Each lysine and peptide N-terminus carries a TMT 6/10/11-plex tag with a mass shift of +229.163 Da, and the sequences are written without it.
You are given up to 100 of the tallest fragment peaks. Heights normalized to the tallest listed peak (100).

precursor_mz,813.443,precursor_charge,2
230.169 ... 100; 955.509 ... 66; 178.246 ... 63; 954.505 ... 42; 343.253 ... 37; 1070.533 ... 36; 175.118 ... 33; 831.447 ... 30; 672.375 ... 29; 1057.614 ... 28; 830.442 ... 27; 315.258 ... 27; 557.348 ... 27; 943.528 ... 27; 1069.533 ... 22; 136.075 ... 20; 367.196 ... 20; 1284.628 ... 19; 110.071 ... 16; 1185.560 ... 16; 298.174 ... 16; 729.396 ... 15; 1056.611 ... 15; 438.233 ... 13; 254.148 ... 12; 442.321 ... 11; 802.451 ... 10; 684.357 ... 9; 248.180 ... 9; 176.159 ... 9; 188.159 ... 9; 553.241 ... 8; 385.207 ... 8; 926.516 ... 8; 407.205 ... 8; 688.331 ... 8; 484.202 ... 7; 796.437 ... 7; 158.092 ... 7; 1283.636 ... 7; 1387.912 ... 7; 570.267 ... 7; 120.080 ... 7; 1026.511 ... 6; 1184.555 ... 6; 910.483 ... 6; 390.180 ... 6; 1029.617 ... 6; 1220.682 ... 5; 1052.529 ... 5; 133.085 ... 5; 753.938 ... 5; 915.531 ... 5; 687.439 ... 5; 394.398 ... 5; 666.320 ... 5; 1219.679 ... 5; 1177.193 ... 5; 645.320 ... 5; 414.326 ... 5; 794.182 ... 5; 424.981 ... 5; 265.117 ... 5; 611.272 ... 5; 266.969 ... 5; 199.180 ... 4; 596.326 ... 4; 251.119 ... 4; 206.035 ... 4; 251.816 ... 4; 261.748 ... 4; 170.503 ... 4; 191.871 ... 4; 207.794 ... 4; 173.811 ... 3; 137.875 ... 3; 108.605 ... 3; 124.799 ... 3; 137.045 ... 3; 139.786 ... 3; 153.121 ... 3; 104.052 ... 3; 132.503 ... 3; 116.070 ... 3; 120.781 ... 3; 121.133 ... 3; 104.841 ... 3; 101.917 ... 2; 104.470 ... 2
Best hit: LVDN[+0.9840]GTLLYTMR (almost certain)
Modified residues: deamidation on N4 | Theoretical neutral mass: 1624.8697 Da | Explained intensity: 48% | Protein: Gamma-aminobutyric acid receptor subunit alpha-3 (Gabra3, P26049) | Protein positions: 173-184 | Species: Mus musculus | Order taken from the database: T10-M11
Peak labels: {"175.118": "y1", "407.205": "y3", "570.267": "y4", "796.437": "y6", "954.505": "y8", "1069.533": "y9", "1184.555": "y10", "1283.636": "y11", "343.253": "b1", "442.321": "b2", "557.348": "b3", "672.375": "b4", "729.396": "b5", "830.442": "b6", "943.528": "b7", "1056.611": "b8", "1219.679": "b9", "158.092": "y1-17", "390.180": "y3-17", "553.241": "y4-17", "666.320": "y5-17", "315.258": "a1", "414.326": "a2", "802.451": "a6", "915.531": "a7", "104.052": "imm M", "136.075": "imm Y", "230.169": "whole tag", "1220.682": "b9+i"}

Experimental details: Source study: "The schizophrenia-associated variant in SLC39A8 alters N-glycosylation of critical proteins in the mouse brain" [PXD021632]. Sample origin: Mus musculus. Cortex lysed in SDS, S-trap tryptic digestion, N-glycopeptide enrichment by HILIC and multi-lectin (ConA, WGA, RCA120), PNGase F deglycosylation, TMT 10-plex labelling, high-pH fractionation into 15 fractions, Orbitrap Fusion Lumos LC-MS/MS. Recorded for this sample: material: cerebral cortex; time: adult; extract: N-glycopeptides (HILIC and multi-lectin enrichment, PNGase F deglycosylated); fraction: 9. Digestion: trypsin. Acquisition details: instrument Orbitrap Fusion Lumos, fragmentation HCD.